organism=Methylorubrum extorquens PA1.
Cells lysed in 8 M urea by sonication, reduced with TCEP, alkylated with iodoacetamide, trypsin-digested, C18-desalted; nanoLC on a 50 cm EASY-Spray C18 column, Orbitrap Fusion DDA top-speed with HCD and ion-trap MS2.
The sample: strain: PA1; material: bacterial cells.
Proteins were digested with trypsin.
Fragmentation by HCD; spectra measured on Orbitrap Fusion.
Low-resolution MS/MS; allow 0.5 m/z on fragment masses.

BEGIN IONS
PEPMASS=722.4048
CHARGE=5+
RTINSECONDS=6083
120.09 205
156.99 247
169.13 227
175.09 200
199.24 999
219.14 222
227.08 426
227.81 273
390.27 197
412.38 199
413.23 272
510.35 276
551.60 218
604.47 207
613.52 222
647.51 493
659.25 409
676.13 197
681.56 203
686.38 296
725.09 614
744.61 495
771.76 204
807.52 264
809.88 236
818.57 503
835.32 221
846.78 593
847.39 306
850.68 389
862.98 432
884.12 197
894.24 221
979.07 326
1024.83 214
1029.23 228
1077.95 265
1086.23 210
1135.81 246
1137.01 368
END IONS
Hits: {"IILDAAQGKIPAFVDTGLNLAHVDDVAAGHLLALR": "90%"}
Modified residues: none
Theoretical neutral mass: 3606.9886 Da
Cleavages seen: 6 of 34
Neutral mass: 3606.988 Da
Order taken from the database: L3-V14, T16-A27, G29-L34
Ions assigned:
199.24 a2+
227.08 b2+
850.68 y8+
686.38 y20+++
156.99 y1-H2O+
1135.81 y11+ or y22++
1086.23 y21++
120.09 imm. F
175.09 y1+
390.27 y7++
884.12 y17-H2O++